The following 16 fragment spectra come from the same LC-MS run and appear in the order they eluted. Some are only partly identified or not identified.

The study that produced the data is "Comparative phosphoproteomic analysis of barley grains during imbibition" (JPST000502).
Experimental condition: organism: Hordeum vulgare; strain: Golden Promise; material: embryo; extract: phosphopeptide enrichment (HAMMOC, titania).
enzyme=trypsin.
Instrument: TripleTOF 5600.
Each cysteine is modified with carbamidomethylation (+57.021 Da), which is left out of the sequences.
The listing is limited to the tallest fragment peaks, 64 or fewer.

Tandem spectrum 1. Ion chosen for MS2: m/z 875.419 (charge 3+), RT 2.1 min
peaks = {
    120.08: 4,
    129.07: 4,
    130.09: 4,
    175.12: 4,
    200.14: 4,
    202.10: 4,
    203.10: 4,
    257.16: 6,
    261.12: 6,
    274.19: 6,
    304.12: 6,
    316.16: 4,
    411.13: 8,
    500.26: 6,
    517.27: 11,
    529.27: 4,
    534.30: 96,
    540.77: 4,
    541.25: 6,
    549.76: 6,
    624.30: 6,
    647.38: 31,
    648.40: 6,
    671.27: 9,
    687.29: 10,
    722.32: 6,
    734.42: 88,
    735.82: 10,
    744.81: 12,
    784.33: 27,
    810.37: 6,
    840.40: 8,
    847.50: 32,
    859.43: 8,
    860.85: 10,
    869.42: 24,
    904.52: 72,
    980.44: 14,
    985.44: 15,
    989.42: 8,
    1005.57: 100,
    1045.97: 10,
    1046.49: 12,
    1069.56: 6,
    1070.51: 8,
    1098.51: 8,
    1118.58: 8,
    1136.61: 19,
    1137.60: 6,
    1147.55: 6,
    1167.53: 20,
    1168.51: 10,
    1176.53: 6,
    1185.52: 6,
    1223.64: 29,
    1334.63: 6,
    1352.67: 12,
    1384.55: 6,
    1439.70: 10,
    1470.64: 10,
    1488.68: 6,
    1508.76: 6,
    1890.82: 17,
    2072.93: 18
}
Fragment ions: 175.12 (y1), 274.19 (y2), 534.30 (y4), 647.38 (y5), 734.42 (y6), 847.50 (y7), 904.52 (y8), 1005.57 (y9), 1136.61 (y10), 1223.64 (y11), 1352.67 (y12), 1439.70 (y13), 411.13 (b3), 671.27 (b5), 784.33 (b6), 1098.51 (b9), 549.76 (b9++), 1185.52 (b10), 744.81 (b13++), 860.85 (b15++), 1890.82 (b17), 989.42 (b18++), 1045.97 (b19++), 257.16 (y2-NH3), 517.27 (y4-NH3), 1118.58 (y10-H2O), 1508.76 (y14-H2O), 1167.53 (b10-H2O), 1168.51 (b10-NH3), 1470.64 (b13-H2O), 735.82 (b13-H2O++), 840.40 (b16-H3PO4++), 980.44 (b18-H2O++), 2072.93 (b19-H2O), 869.42 (prec-H2O+++), 261.12 (internal PY), 304.12 (internal SSE)
ID: SRS(ph)PYLSNLSSESMTGLSLPYVR
Certainty: low
Alternative assignments: SRSPY(ph)LSNLSSESMTGLSLPYVR (very low); S(ph)RSPYLSNLSSESMTGLSLPYVR (very low)
The site of the modification is ambiguous.

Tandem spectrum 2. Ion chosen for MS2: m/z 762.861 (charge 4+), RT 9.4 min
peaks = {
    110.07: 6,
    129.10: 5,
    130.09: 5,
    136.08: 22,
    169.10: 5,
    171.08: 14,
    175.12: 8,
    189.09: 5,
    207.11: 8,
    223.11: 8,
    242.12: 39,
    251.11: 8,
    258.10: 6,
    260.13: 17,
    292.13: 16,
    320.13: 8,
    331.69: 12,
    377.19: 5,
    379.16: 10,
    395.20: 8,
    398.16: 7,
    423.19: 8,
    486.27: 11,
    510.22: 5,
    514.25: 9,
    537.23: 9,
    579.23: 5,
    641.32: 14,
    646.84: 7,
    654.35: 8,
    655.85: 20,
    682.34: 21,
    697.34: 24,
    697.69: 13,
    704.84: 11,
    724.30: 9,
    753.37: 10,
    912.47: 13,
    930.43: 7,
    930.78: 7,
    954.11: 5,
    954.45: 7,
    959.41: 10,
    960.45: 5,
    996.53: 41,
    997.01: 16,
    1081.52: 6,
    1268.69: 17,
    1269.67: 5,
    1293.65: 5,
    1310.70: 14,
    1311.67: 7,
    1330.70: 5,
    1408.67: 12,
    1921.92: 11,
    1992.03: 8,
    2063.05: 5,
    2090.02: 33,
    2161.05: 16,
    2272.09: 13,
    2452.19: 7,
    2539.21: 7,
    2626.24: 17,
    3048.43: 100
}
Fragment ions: 175.12 (y1), 331.69 (y5++), 1408.67 (y12), 704.84 (y12++), 1921.92 (y17), 641.32 (y17+++), 2090.02 (y19), 697.34 (y19+++), 2161.05 (y20), 2452.19 (y22), 2539.21 (y23), 2626.24 (y24), 930.43 (y25+++), 954.11 (y26+++), 189.09 (b2), 260.13 (b3), 423.19 (b4), 510.22 (b5), 959.41 (b9), 1310.70 (y12-H3PO4), 655.85 (y12-H3PO4++), 912.47 (y17-H3PO4++), 1992.03 (y19-H3PO4), 996.53 (y19-H3PO4++), 2063.05 (y20-H3PO4), 2272.09 (y21-NH3), 171.08 (b2-H2O), 242.12 (b3-H2O), 579.23 (b6-H2O), 3048.43 (prec), 169.10 (internal AP), 292.13 (internal YQ), 379.16 (internal SYQ), 514.25 (internal PAAHH), 110.07 (H immonium), 136.08 (Y immonium)
ID: TSAYSSYQAPAPAAHHPPAQVSS(ph)PSFRR
Certainty: moderate
Alternative assignments: TSAYSSYQAPAPAAHHPPAQVS(ph)SPSFRR (very low)
The site of the modification is ambiguous.

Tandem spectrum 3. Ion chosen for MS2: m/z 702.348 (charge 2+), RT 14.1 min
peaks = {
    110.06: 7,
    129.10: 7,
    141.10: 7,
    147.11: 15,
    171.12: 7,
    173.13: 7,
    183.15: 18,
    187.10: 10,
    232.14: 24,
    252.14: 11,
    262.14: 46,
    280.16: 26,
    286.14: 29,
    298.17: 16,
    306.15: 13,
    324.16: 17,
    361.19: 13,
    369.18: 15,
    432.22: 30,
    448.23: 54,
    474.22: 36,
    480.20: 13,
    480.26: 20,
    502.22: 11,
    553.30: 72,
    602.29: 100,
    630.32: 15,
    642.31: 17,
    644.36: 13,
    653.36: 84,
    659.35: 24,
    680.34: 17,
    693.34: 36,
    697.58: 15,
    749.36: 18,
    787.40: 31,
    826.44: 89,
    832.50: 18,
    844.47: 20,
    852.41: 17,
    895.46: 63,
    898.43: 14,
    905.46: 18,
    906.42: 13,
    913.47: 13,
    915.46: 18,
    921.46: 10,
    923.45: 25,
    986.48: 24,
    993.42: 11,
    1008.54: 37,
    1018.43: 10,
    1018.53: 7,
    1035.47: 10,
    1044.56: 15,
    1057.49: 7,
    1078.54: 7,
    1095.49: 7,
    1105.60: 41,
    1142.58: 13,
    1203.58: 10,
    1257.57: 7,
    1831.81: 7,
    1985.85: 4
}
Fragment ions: 147.11 (y1), 262.14 (y2), 474.22 (y4), 630.32 (y5), 826.44 (y7), 993.42 (y8), 1203.58 (y10), 602.29 (y10++), 1142.58 (b10), 1257.57 (b11), 129.10 (y1-H2O), 895.46 (y8-H3PO4), 448.23 (y8-H3PO4++), 1008.54 (y9-H3PO4), 1105.60 (y10-H3PO4), 553.30 (y10-H3PO4++), 280.16 (b3-H2O), 832.50 (b8-H3PO4), 913.47 (b8-NH3), 1044.56 (b10-H3PO4), 173.13 (a2), 653.36 (prec-H3PO4++), 693.34 (prec-H2O++), 680.34 (internal PVRPDD)
ID: LSPLS(ph)PVRPDDK
Certainty: very high

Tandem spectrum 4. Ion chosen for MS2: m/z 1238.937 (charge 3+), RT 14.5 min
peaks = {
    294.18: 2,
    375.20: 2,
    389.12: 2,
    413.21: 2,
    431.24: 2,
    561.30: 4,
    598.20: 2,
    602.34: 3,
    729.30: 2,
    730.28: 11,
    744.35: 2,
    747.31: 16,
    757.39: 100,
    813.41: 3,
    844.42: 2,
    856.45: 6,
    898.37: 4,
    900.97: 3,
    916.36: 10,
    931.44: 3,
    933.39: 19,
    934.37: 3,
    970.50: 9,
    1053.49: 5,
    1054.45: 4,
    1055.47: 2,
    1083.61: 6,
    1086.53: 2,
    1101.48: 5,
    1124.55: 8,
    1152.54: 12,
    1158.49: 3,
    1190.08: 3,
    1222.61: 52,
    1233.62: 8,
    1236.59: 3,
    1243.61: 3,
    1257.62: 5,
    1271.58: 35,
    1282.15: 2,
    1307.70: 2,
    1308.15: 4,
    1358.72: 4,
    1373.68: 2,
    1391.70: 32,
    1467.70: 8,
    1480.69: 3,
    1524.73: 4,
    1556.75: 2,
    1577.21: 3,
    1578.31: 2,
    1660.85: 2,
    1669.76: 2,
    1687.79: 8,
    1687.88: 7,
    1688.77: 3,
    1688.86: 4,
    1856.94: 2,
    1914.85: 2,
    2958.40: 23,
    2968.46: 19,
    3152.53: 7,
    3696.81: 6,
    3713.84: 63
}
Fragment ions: 431.24 (y4), 757.39 (y8), 856.45 (y9), 970.50 (y10), 1358.72 (y14), 844.42 (y18++), 900.97 (y19++), 1124.55 (y24++), 1222.61 (y26++), 1391.70 (y30++), 2968.46 (y31), 389.12 (b3), 747.31 (b7), 933.39 (b8), 1101.48 (b10), 1158.49 (b11), 1271.58 (b12), 1467.70 (b14), 1524.73 (b15), 1914.85 (b19), 2958.40 (b30), 729.30 (b7-H2O), 730.28 (b7-NH3), 916.36 (b8-NH3)
ID: NNCGSTIWPAGIPVGGGFELGSGQTSSINVPAGTQAGR
Certainty: high

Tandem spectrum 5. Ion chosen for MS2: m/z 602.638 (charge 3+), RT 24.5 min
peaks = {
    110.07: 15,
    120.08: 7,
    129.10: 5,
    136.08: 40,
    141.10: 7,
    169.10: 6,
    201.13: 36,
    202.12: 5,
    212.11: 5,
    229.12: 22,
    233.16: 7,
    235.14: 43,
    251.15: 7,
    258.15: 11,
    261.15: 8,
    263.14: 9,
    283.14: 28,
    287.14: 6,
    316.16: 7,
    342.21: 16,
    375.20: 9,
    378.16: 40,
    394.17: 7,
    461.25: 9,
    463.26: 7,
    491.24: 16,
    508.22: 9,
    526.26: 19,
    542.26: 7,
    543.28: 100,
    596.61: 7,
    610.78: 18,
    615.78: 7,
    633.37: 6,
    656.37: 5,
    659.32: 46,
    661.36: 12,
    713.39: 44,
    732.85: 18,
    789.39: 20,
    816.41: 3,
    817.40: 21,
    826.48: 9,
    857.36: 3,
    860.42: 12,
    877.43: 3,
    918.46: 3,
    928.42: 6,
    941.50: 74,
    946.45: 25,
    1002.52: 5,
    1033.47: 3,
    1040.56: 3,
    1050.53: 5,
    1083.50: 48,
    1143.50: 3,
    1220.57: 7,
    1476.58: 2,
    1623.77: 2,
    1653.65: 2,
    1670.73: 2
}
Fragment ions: 461.25 (y4), 817.40 (y7), 946.45 (y8), 1083.50 (y9), 542.26 (y9++), 1220.57 (y10), 610.78 (y10++), 659.32 (y11++), 732.85 (y12++), 789.39 (y13++), 229.12 (b2), 342.21 (b3), 201.13 (a2), 110.07 (H immonium)
ID: DLIFPHHENELAQSR
Certainty: low
Alternative assignments: DLIFPHHENEIAQSR (low)
These differ only by I and L, which have the same mass.
Further peaks fit a co-eluting peptide: YVDIGIPANNK/2 at m/z 602.32, with 261.15 (y2), 263.14 (b2), 375.20 (y3), 378.16 (b3), 543.28 (y5), 656.37 (y6), 713.39 (y7), 826.48 (y8), 941.50 (y9)

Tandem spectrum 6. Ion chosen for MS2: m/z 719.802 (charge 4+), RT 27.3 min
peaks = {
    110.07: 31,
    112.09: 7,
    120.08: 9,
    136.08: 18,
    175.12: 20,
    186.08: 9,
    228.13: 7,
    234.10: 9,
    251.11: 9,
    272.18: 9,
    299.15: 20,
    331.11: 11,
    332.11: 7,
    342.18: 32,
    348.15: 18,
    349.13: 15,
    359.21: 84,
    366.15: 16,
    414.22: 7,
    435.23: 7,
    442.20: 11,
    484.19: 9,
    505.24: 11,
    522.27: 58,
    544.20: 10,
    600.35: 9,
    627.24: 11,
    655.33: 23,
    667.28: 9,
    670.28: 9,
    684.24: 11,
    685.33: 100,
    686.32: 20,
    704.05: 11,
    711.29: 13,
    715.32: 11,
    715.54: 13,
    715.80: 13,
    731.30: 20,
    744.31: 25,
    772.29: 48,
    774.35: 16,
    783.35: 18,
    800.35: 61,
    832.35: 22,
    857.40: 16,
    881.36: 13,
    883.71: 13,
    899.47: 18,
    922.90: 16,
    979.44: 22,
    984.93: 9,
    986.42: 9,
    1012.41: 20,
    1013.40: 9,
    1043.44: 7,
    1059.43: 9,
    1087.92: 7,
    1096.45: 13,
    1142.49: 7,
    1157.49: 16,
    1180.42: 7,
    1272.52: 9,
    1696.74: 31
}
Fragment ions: 175.12 (y1), 359.21 (y3), 522.27 (y4), 685.33 (y5), 800.35 (y6), 1272.52 (y10), 783.35 (y12++), 1696.74 (y13), 979.44 (y15++), 366.15 (b3), 772.29 (b7), 1096.45 (b18++), 731.30 (b18+++), 342.18 (y3-NH3), 505.24 (y4-NH3), 774.35 (y12-H2O++), 349.13 (b3-NH3), 684.24 (b6-NH3), 1087.92 (b18-NH3++), 744.31 (a7), 715.54 (prec-NH3++++), 110.07 (H immonium), 112.09 (R-NH3 immonium)
ID: NNHYDGAM(ox)NFMHRDEEVDYYPSR
Certainty: high
Alternative assignments: NNHYDGAMNFM(ox)HRDEEVDYYPSR (very low)
The site of the modification is ambiguous.

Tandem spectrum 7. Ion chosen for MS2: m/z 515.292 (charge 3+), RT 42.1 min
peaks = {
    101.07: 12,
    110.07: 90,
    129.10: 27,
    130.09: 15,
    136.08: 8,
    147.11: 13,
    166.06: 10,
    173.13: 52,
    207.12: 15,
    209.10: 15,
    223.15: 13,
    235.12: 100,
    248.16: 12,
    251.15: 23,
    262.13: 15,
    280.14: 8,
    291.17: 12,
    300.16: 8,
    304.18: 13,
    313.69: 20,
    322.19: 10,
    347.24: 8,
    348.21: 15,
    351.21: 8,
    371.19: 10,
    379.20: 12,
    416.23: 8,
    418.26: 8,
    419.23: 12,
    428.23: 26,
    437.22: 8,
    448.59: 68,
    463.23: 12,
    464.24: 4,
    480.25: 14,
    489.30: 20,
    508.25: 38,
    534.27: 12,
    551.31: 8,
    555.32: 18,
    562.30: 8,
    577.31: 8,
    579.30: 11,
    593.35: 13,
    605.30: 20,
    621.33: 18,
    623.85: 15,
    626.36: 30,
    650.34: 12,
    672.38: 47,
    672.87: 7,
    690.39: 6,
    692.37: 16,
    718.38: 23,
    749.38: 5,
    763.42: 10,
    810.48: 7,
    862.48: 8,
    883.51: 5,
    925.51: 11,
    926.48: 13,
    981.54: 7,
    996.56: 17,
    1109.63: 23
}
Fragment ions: 147.11 (y1), 248.16 (y2), 418.26 (y4), 489.30 (y5), 626.36 (y6), 810.48 (y8), 925.51 (y9), 1109.63 (y11), 555.32 (y11++), 623.85 (y12++), 416.23 (y12+++), 672.38 (y13++), 448.59 (y13+++), 129.10 (y1-H2O), 130.09 (y1-NH3), 173.13 (a2), 280.14 (internal HAA), 322.19 (internal HLA), 371.19 (internal LADA), 605.30 (internal PHLADA), 110.07 (H immonium)
ID: TVPHLADAIHAAVTK
Certainty: very high

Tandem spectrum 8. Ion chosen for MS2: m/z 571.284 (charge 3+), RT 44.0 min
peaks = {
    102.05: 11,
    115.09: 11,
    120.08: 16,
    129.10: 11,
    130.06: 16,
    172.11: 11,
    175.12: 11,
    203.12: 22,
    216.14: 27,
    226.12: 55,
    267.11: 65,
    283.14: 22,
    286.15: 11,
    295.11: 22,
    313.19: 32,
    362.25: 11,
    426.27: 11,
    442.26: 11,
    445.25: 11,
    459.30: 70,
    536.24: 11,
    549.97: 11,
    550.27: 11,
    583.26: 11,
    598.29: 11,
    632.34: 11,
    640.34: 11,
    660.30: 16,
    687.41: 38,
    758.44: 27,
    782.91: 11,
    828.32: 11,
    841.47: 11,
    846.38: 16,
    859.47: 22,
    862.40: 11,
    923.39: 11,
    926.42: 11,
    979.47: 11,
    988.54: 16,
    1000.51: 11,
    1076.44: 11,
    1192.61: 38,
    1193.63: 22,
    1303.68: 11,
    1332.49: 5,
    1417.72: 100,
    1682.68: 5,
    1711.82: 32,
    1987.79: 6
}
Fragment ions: 362.25 (y3), 459.30 (y4), 687.41 (y6), 758.44 (y7), 988.54 (y9), 1192.61 (y11), 1417.72 (y13), 782.91 (y14++), 295.11 (b2), 442.26 (y4-NH3), 841.47 (y8-H2O), 1303.68 (y12-NH3), 267.11 (a2), 216.14 (internal SK), 226.12 (internal PQ), 283.14 (internal PQG), 313.19 (internal PSK), 426.27 (internal LPSK), 660.30 (internal PQGFET), 102.05 (E immonium), 120.08 (F immonium)
ID: M(ox)FPQGFETADLPSKK
Certainty: very high

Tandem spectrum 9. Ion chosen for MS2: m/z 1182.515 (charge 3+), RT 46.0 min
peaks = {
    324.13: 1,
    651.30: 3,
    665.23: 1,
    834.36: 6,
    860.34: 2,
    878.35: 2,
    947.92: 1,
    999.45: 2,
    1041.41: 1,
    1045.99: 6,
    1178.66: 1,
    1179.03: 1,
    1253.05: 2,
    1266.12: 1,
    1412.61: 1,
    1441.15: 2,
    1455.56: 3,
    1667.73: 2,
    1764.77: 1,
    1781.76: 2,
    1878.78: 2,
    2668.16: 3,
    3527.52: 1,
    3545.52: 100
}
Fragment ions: 651.30 (y5), 999.45 (y8), 1412.61 (y11), 1667.73 (y14), 834.36 (y14++), 1781.76 (y15), 947.92 (y16++), 1045.99 (y18++), 1253.05 (y22++), 2668.16 (y23), 1441.15 (y26++), 665.23 (b6), 878.35 (b9), 1041.41 (b10), 1455.56 (b14), 1764.77 (b17), 1878.78 (b18), 860.34 (b9-H2O), 3545.52 (prec)
ID: SDEEGFGGVYGQNDPVLNPGTEM(ox)HPNHPEYDK
Certainty: high

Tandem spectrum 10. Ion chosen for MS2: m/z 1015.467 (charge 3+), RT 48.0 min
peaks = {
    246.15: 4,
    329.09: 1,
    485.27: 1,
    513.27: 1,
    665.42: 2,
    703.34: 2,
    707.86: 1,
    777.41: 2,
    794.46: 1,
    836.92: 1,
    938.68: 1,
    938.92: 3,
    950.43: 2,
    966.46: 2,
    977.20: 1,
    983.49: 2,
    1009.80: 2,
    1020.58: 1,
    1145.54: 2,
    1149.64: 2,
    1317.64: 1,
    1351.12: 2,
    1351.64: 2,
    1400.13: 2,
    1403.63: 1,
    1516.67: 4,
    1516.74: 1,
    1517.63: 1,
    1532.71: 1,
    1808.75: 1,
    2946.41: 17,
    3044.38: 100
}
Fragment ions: 246.15 (y2), 703.34 (y7), 1145.54 (y11), 1403.63 (y13), 665.42 (b6), 794.46 (b7), 1020.58 (b9), 950.43 (b16++), 1400.13 (b25++), 836.92 (b15-H3PO4++), 1351.12 (b25-H3PO4++), 1009.80 (prec-NH3+++), 3044.38 (prec)
ID: RRPLAAEPEEPVS(ph)EEEIEEAGGEVDAR
Certainty: high

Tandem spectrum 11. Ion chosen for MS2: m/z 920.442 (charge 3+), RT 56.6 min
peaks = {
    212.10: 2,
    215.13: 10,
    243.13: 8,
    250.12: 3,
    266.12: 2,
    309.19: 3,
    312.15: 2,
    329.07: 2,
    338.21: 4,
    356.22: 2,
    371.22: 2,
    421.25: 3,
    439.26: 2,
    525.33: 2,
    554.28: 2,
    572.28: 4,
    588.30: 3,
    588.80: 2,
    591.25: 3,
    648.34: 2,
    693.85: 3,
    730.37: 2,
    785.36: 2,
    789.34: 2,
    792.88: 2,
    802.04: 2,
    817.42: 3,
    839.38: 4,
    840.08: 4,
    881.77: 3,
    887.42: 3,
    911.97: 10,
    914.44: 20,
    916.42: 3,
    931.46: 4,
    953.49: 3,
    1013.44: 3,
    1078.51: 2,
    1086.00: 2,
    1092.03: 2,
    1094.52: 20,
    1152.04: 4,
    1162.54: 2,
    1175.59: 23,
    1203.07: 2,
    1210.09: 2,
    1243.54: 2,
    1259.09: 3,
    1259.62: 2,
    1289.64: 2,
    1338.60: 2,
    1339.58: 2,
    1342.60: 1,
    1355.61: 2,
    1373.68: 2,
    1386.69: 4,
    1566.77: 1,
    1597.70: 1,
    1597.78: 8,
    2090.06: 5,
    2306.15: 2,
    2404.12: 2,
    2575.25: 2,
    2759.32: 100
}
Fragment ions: 817.42 (y6), 931.46 (y7), 1175.59 (y9), 588.30 (y9++), 1289.64 (y10), 1386.69 (y11), 693.85 (y11++), 1597.78 (y13), 911.97 (y15++), 1094.52 (y18++), 1152.04 (y19++), 2404.12 (y20), 802.04 (y20+++), 1259.09 (y21++), 243.13 (b2), 356.22 (b3), 1162.54 (b10), 792.88 (b14++), 371.22 (y3-NH3), 953.49 (y16-H3PO4++), 2090.06 (y18-H3PO4), 1086.00 (y18-NH3++), 2306.15 (y20-H3PO4), 1210.09 (y21-H3PO4++), 338.21 (b3-H2O), 439.26 (b4-H2O), 554.28 (b5-H2O), 1355.61 (b12-H2O), 914.44 (prec-H2O+++), 2759.32 (prec), 212.10 (internal PN), 266.12 (internal HQ), 591.25 (internal PST(ph)PK)
ID: EIITDPST(ph)PKPNPNPFNYEHQIK
Certainty: high

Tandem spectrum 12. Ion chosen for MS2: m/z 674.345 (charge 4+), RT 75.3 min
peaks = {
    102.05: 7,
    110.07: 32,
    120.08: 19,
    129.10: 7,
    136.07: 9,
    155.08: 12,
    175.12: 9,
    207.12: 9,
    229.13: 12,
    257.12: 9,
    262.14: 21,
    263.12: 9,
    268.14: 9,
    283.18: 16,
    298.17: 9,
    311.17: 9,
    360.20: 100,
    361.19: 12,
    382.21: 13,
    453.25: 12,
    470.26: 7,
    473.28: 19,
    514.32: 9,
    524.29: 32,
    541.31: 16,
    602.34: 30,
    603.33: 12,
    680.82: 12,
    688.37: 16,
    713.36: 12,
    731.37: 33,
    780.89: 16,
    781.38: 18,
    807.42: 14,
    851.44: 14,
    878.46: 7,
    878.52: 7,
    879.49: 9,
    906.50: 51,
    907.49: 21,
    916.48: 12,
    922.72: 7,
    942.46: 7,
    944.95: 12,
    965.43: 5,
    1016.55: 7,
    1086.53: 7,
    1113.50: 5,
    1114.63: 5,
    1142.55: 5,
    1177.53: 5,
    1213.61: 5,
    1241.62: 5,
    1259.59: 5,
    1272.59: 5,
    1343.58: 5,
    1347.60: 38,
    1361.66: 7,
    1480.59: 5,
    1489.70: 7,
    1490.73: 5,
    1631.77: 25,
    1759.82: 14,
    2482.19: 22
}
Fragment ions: 262.14 (y2), 1259.59 (y11), 1489.70 (y13), 1631.77 (y15), 1759.82 (y16), 1086.53 (y21++), 2482.19 (y25), 1241.62 (y25++), 129.10 (y1-H2O)
ID: VIPGGVAAAAQQAAETNMRPGLAEEDK
Certainty: high

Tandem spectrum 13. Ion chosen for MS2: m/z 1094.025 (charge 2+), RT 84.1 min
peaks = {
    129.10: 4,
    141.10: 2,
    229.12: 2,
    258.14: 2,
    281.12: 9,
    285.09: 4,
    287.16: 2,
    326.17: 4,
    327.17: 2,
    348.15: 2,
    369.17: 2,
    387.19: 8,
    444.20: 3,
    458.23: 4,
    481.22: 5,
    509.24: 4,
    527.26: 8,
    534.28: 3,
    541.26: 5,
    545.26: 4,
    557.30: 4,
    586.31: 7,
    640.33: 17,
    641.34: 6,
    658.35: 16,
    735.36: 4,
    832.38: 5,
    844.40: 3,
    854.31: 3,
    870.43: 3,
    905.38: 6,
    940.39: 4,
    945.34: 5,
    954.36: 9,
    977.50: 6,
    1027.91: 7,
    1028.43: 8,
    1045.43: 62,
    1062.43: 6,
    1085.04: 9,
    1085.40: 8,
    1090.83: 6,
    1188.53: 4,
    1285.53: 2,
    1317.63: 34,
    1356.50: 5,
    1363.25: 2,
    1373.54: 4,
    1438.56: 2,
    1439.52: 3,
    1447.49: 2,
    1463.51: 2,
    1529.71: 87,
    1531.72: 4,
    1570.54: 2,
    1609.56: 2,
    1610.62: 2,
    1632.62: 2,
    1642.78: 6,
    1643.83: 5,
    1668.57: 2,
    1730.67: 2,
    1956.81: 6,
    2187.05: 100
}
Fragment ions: 735.36 (y7), 977.50 (y9), 1317.63 (y12), 1529.71 (y14), 1642.78 (y15), 229.12 (b2), 387.19 (b4), 444.20 (b5), 545.26 (b6), 658.35 (b7), 870.43 (b9), 369.17 (b4-H2O), 640.33 (b7-H2O), 1085.04 (prec-H2O++), 2187.05 (prec), 326.17 (internal IPD)
ID: EVASGTIPDPGWIEDSGEVTK
Certainty: high

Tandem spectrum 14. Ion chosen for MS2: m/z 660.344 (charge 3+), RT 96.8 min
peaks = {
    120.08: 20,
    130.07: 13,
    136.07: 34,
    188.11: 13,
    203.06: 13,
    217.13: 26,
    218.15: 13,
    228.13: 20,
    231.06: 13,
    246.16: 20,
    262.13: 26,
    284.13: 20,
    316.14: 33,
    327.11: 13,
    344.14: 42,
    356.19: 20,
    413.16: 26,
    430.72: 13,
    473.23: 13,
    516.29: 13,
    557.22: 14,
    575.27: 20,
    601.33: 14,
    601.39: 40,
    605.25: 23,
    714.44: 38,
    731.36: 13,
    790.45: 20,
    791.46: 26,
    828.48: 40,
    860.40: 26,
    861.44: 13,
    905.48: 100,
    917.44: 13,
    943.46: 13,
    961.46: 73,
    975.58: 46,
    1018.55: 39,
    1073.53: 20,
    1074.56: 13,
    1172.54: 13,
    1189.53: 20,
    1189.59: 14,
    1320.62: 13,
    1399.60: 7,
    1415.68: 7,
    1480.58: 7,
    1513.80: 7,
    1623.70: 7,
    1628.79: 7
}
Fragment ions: 218.15 (y2), 790.45 (y7), 905.48 (y8), 1018.55 (y9), 860.40 (b8), 430.72 (b8++), 961.46 (b9), 1074.56 (b10), 1189.59 (b11), 1320.62 (b12), 943.46 (b9-H2O), 1172.54 (b11-NH3), 1415.68 (b13-H2O), 284.13 (internal PDA)
ID: YGVKPDAETLDMLNTIAK
Certainty: high

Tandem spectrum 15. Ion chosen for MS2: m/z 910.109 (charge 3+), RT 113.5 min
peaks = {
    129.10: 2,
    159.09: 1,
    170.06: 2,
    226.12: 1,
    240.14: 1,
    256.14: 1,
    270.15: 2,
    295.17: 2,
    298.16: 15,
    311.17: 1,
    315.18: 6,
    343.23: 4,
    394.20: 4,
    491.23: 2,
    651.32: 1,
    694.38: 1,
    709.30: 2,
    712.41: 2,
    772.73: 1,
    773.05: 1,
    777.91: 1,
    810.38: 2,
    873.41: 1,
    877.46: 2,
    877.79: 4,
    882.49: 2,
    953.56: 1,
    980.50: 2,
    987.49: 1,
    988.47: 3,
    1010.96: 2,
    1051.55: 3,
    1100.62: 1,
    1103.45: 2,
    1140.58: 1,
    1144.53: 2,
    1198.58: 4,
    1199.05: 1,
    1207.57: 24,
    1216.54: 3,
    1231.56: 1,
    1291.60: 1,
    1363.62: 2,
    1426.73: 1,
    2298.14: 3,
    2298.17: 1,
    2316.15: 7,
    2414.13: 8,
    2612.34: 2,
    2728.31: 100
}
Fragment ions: 343.23 (y3), 810.38 (y7), 980.50 (y9), 1051.55 (y10), 1198.58 (y11), 1426.73 (y13), 873.41 (y16++), 1010.96 (y19++), 2414.13 (y24), 1207.57 (y24++), 315.18 (b2), 988.47 (b20++), 1291.60 (b25++), 712.41 (y7-H3PO4), 953.56 (y10-H3PO4), 1100.62 (y11-H3PO4), 2316.15 (y24-H3PO4), 1199.05 (y24-NH3++), 298.16 (b2-NH3), 877.46 (prec-H3PO4+++), 2728.31 (prec), 159.09 (W immonium)
ID: WKPGPAASSTGFDDLFAGIGRSS(ph)PVK
Certainty: moderate
Alternative assignments: WKPGPAASSTGFDDLFAGIGRS(ph)SPVK (very low)
The site of the modification is ambiguous.

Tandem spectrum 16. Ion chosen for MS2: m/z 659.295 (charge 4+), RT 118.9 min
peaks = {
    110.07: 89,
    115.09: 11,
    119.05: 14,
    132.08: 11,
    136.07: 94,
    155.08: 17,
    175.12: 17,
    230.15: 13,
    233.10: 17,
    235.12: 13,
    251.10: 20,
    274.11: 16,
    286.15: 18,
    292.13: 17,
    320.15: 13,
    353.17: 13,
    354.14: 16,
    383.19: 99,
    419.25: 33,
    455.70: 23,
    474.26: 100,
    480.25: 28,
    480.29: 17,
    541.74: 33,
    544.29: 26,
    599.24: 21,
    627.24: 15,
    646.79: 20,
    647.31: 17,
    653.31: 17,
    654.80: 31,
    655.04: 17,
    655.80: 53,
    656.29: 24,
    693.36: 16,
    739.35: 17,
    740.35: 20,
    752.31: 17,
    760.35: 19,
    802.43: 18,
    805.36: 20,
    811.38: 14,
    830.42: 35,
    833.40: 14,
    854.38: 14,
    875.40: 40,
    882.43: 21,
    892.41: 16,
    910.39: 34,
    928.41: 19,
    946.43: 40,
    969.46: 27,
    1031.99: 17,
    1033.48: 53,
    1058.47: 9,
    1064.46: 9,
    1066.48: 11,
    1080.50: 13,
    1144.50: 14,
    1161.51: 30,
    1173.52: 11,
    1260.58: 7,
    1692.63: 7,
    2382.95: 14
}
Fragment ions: 544.29 (y4), 875.40 (y7), 946.43 (y8), 1033.48 (y9), 1161.51 (y10), 805.36 (y14++), 1031.99 (y19++), 235.12 (b2), 928.41 (b8), 541.74 (b10++), 655.80 (b12++), 882.43 (y8-CH4SO), 1144.50 (y10-NH3), 474.26 (b4-H3PO4), 752.31 (b6-H2O), 830.42 (b8-H3PO4), 910.39 (b8-H2O), 455.70 (b8-H2O++), 1064.46 (b10-H2O), 646.79 (b12-H2O++), 654.80 (prec-H2O++++), 655.04 (prec-NH3++++), 155.08 (internal PG), 292.13 (internal YQ), 383.19 (internal PGID), 110.07 (H immonium), 136.07 (Y immonium)
ID: HPRT(ph)PTSAPGIDYQSADSEHLM(ox)K
Certainty: high